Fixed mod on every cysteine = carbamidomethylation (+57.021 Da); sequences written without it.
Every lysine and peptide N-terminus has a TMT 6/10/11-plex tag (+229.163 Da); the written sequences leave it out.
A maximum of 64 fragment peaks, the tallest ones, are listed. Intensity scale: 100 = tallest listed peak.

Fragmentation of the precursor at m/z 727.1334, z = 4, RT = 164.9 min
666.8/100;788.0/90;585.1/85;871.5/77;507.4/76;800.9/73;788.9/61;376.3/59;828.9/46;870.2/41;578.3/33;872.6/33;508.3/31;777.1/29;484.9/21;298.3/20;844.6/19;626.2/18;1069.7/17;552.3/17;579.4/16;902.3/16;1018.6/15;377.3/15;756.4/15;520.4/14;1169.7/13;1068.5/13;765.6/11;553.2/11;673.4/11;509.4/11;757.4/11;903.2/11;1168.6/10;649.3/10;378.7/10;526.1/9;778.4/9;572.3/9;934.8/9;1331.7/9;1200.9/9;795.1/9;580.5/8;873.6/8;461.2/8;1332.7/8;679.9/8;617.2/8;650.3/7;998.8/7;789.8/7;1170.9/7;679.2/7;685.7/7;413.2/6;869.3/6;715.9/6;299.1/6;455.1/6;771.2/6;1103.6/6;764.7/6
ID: AAEALADPAEYPNLFPDLEAAMK
Estimated confidence: very high
Mods: only the fixed ones
Formula: C126[13C]8H207N27[15N]2O40S
Monoisotopic mass: 2904.4985 Da
Mass error: +2.1 ppm
Matched intensity: 54%
Protein's organism: Paratrimastix pyriformis
Observed mass: 2904.504 Da
What each peak is: {"y1+": 376.3, "y2+": 507.4, "y3+": 578.3, "y4+": 649.3, "y5+": 778.4, "y8+": 1103.6, "y8++": 552.3, "y12++": 788.0, "b4+": 572.3, "b6+": 756.4, "b6++": 378.7, "b7+": 871.5, "b8++": 484.9, "b9++": 520.4, "b10+": 1168.6, "b11+": 1331.7, "b11++": 666.8, "b14++": 828.9, "b15++": 902.3, "y1+ isotope": 377.3, "y2+ isotope": 508.3, "y3+ isotope": 579.4, "b7+ isotope": 872.6, "b11+ isotope": 1332.7}

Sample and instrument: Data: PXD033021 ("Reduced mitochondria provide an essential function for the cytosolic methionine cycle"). Organism(s): Paratrimastix pyriformis. Sample conditions: material: cells; tmt channels: differential centrifugation subcellular fractions (LOPIT). The peptides come from proteins digested with trypsin. The instrument was Orbitrap Fusion, and the fragmentation method was CID. Fragment tolerance: 0.5 m/z.